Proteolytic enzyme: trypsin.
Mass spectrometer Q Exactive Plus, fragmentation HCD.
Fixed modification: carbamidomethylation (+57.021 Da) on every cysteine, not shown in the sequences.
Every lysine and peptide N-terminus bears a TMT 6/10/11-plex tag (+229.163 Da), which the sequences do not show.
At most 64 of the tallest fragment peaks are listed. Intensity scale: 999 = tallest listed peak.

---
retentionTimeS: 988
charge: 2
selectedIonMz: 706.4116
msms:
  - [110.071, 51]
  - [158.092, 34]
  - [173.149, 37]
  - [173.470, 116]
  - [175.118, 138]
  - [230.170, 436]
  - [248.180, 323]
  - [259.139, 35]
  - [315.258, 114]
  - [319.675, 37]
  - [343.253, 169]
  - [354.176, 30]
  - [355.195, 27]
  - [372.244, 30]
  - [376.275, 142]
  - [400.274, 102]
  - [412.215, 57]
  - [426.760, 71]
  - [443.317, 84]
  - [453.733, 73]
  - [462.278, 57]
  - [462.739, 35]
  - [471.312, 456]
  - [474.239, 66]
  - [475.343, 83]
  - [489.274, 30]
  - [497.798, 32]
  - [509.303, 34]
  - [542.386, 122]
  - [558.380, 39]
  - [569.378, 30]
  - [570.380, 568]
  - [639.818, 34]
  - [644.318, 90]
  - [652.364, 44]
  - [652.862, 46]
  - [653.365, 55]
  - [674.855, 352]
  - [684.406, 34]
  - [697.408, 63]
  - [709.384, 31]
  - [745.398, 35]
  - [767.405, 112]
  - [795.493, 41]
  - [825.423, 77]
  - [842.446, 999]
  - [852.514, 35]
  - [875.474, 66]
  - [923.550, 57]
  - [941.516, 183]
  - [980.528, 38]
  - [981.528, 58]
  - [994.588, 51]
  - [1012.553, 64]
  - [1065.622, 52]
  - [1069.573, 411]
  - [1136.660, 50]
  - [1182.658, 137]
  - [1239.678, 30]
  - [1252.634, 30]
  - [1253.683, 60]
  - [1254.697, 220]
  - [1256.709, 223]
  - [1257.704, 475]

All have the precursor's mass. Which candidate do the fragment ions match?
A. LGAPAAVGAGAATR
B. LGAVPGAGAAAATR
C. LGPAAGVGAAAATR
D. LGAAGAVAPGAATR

The peptide is LGAVPGAGAAAATR (B).

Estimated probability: 99%
Annotated peaks:
| m/z | ion |
|---|---|
| 158.09 | y1-NH3 |
| 175.12 | y1 |
| 230.17 | tag ion |
| 259.14 | y2-NH3 |
| 315.26 | a1 |
| 343.25 | b1 |
| 354.18 | int PGAGA |
| 400.27 | b2 |
| 443.32 | a3 |
| 471.31 | b3 |
| 489.27 | y5 |
| 542.39 | a4 |
| 570.38 | b4 |
| 697.41 | prec-H2O²⁺ |
| 745.40 | y9 |
| 795.49 | b7 |
| 825.42 | y10-NH3 |
| 842.45 | y10 |
| 852.51 | b8 |
| 923.55 | b9 |
| 941.52 | y11 |
| 994.59 | b10 |
| 1012.55 | y12 |
| 1065.62 | b11 |
| 1069.57 | y13 |
| 1136.66 | b12 |